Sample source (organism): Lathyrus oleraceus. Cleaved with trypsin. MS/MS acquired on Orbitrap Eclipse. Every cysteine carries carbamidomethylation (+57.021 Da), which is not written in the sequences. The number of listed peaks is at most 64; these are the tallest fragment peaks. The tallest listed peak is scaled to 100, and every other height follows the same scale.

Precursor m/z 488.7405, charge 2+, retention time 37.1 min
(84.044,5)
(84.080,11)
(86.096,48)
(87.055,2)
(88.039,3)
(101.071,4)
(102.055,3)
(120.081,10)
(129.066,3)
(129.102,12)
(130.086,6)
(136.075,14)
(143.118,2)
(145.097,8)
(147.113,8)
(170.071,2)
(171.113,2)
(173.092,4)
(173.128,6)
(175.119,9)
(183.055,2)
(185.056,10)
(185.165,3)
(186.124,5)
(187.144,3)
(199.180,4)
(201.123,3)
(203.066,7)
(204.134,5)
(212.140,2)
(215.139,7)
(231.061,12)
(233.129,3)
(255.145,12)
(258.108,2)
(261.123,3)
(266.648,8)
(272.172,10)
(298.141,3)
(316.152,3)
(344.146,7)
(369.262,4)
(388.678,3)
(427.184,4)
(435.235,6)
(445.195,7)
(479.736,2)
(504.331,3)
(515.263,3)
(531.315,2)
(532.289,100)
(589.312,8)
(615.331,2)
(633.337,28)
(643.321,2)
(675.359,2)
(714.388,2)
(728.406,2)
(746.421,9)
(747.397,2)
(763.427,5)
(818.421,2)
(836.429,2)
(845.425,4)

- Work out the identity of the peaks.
  y1 +R	175.119
y2 +P	272.172
y3 +Y	435.235
y4 +P	532.289
y4++	266.648
y5 +T	633.337
y6 +L	746.421
b2 +DD	231.061
b3 +L	344.146
b4 +T	445.195
y2-NH3	255.145
y4-NH3	515.263
y5-H2O	615.331
y6-H2O	728.406
b4-H2O	427.184
a1	88.039
a2	203.066
a3	316.152
prec-H2O++	479.736
int(LT-CO)	187.144
int(LT)	215.139
int(PY-CO)	233.129
int(PY)	261.123
Imm-L/I	86.096
Imm-Y	136.075

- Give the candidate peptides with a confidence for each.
  DDLTPYPR - 99%